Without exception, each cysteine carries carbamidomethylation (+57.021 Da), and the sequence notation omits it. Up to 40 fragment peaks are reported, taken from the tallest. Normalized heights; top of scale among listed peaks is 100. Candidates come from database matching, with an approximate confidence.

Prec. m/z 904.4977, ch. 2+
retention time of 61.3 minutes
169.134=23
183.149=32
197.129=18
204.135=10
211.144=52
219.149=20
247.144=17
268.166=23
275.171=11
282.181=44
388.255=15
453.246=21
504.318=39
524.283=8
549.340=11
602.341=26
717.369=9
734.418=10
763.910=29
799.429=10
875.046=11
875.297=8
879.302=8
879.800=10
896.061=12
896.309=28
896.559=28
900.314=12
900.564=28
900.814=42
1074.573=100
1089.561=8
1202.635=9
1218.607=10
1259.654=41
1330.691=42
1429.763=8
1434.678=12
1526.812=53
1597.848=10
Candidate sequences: {"PLAPVAGQPFLDWQLR": 0.99}
Mods: none | Elemental formula: C86H130N22O21 | Precursor error: +1.5 ppm | From protein: Slr0007 protein (slr0007, Q55668) | Position in protein: 31-46 | Stretches of unproven order: P1-L2, P9-L11, W13-R16
Matched peaks: int PV-CO = 169.134; a2 = 183.149; int PV = 197.129; b2 = 211.144; int APV = 268.166; b3 = 282.181; int PVAGQ = 453.246; b6 = 549.340; y4 = 602.341; y5 = 717.369; b8 = 734.418; y13²⁺ = 763.910; y14²⁺ = 799.429; y8 = 1074.573; y9 = 1202.635; y10 = 1259.654; y11 = 1330.691; y12 = 1429.763; y13 = 1526.812; y14 = 1597.848

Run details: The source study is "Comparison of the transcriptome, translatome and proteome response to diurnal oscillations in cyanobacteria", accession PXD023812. The origin of the sample is Synechocystis sp. PCC 6803 substr. GT-I. Bead-beating lysis in 8 M urea/TEAB, DTT/CAA reduction-alkylation, Lys-C then trypsin digestion, C18 Sep-Pak cleanup; nanoLC on 50 cm C18 column, 90 min gradient, Q Exactive HF data-dependent Top 8 acquisition. The sample: strain: PCC 6803 substrain GT-I; material: cells; medium: BG-11; setting: turbidostat photobioreactor, artificial day-night light regime, 7% CO2. Protein cleavage by trypsin. Fragmentation was carried out by HCD, with Q Exactive HF as the instrument.